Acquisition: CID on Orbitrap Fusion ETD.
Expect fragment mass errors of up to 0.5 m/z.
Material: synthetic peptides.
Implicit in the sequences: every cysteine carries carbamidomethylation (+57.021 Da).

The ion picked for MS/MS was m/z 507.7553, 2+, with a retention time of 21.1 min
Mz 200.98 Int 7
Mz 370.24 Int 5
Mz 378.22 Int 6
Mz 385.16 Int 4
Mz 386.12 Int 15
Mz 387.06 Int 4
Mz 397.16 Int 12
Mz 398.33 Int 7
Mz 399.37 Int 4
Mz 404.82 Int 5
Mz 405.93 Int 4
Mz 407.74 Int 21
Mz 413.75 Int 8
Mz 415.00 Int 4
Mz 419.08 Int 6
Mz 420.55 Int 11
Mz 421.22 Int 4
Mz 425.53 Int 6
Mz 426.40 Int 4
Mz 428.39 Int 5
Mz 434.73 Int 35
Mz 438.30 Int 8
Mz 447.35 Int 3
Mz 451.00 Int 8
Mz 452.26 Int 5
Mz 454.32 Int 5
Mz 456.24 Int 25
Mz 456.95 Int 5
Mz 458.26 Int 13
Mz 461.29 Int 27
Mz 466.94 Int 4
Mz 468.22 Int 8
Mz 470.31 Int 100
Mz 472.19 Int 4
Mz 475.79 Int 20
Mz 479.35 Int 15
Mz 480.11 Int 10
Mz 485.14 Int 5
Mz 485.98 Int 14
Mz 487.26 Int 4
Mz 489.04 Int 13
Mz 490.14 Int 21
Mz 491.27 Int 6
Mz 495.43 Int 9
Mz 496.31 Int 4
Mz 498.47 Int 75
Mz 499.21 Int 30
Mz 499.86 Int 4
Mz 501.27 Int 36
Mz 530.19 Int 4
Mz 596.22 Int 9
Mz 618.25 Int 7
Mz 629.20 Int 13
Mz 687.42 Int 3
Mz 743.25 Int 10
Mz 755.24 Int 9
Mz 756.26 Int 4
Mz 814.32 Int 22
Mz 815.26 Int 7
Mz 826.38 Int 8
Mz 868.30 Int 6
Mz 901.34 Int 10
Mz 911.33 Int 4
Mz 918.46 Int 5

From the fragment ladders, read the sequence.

With m/z 507.7553 and charge 2+, the precursor has a neutral mass of 1013.496 Da.

Reading the y ions from the C-terminus, with water plus a proton (19.018) as the start:
y? 397.16: +378.14 = residues not identified by this step
y? 468.22: +71.06 = A
y? 596.22: +128.00 = K/Q
y? 743.25: +147.03 = perhaps F, or M(+15.99)
y? 814.32: +71.07 = A
y? 901.34: +87.02 = S
From the final y ion to the full peptide (MH+): 113.16 = L/I

b series (read from the N-terminus; start 1.007, a proton):
b2 200.98: +199.97 = a gap that may be A + E, or L/I + S, or T + V (this step gives no order)
b4 419.08: +218.10 = a gap that may be A + F, or A + M(+15.99), or M + S (this step gives no order)
b6 618.25: +199.17 = a gap that may be A + K/Q (this step gives no order)
b7 755.24: +136.99 = H
b8 868.30: +113.06 = L/I
MH+ - H2O - last b ion: 128.19 = a gap that may be K/Q, or A + G (this step gives no order)

Sequence with mass gaps: LSA(147.03 Da)(K/Q)AHL(128.19 Da). Mass does not tell L from I, so L stands for either.

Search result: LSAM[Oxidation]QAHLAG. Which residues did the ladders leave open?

147.03 = M[Oxidation] (calculated 147.035)
128.19 = AG (calculated 128.059)
The peptide's calculated mass is 1013.496 Da.

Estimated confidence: secure
Explained peaks: 200.98: b2 | 397.16: y4 | 407.74: y8^2 | 419.08: b4 | 434.73: b8^2 | 468.22: y5 | 470.31: b9^2 | 498.47: parent-H2O^2 | 530.19: b5-NH3 | 596.22: y6 | 618.25: b6 | 743.25: y7 | 755.24: b7 | 756.26: b7 isotope | 814.32: y8 | 815.26: y8 isotope | 868.30: b8 | 901.34: y9